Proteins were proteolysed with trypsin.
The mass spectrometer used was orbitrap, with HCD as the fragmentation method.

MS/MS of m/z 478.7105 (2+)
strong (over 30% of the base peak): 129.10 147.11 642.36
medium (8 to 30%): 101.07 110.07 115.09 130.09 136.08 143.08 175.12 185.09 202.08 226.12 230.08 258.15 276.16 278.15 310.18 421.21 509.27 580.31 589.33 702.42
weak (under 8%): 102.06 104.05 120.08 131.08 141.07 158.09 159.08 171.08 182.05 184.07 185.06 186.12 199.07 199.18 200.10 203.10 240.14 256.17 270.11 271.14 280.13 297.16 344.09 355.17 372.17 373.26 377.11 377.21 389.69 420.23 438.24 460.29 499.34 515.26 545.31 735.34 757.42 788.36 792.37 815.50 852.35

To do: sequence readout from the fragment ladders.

The precursor sits at m/z 478.7105 with charge 2+, so the neutral mass is 955.406 Da.

y fragments, read from the C-terminus, starting with one water and one proton (19.018):
y1 147.11: +128.09 = K
y2 310.18: +163.07 = Y
y3 438.24: +128.06 = Q
y4 509.27: +71.03 = A
y5 580.31: +71.04 = A
From the last y ion up to MH+: 376.10 = a gap of unknown composition

From the N-terminus, the b series, with one proton (1.007) as its origin:
b2 230.08: +229.07 = maybe D + N; order not shown
b3 377.11: +147.03 = M(+15.99)

Partial sequence: [229.07 Da]M[Oxidation]AAQYK.

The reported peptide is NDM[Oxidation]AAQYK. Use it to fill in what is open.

ND accounts for the 229.07 gap (calc. 229.070).
The whole peptide comes to 955.407 Da, against 955.406 measured.

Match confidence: near certain, 99%
Ions assigned:
- y1-H2O, 129.10
- y1, 147.11
- y1-NH3, 130.09
- imm(Y), 136.08
- y2, 310.18
- y5, 580.31
- y4, 509.27
- y3-NH3, 421.21
- b2, 230.08
- a2, 202.08
- imm(Q), 101.07
- imm(M), 104.05
- y3, 438.24
- int(AAQ), 271.14
- y3-H2O, 420.23
- b3, 377.11